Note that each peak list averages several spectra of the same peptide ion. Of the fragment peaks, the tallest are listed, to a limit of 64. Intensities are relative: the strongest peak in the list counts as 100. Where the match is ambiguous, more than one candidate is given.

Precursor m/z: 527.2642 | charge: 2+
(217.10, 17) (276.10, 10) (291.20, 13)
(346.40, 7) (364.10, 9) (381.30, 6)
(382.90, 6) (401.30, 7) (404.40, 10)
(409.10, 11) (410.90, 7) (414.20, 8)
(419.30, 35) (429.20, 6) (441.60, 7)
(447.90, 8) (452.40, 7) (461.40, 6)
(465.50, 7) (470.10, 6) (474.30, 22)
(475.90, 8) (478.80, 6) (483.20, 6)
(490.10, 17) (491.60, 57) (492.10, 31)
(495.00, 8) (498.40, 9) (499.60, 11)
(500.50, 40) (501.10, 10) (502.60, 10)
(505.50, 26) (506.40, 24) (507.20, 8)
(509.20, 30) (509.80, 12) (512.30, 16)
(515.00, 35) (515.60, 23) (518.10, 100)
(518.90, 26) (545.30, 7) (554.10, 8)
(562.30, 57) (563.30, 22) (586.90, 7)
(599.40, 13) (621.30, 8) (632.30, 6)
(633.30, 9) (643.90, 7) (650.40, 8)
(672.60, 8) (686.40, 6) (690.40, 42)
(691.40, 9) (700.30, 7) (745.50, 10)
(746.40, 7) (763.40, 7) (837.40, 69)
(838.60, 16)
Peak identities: 291.20 = y3 | 404.40 = y4 | 562.30 = y6 | 690.40 = y7 | 837.40 = y8 | 419.30 = y8++ | 217.10 = b2 | 364.10 = b3 | 492.10 = b4 | 650.40 = b6 | 763.40 = b7 | 632.30 = b6-H2O | 633.30 = b6-NH3 | 474.30 = b4-H2O or y5-NH3 | 518.10 = prec-H2O++ | 691.40 = y7 13C | 838.60 = y8 13C
Proposed sequence: TDFQASLSGK 0.99
Modifications: none; Theoretical neutral mass: 1052.5138 Da; Intensity explained: 43%; Order not fixed by the main ion series: T1-D2, A5-S6, S8-K10

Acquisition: Organism of origin: Schizosaccharomyces pombe. For these spectra the fragmentation method was CID. Low-resolution MS/MS; allow 0.5 m/z on fragment masses.